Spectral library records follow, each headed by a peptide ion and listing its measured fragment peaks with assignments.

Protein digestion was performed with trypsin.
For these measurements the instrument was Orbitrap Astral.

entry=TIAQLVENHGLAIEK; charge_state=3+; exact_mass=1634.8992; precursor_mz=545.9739
m/z	Relative intensity [%]	Ion
187.14	100	a2
200.10	24	int(AQ)
711.89	21	y13²⁺+i
215.14	18	b2
711.39	15	y13²⁺
313.19	14	int(IAQ)
147.11	10	y1
555.30	10	y10²⁺
201.12	10
276.15	10	y2
612.34	9	y11²⁺+i
611.84	7	y11²⁺
120.08	7
1110.60	7
630.38	7	y6
460.28	7	y4
$$$$
Confidence: 99%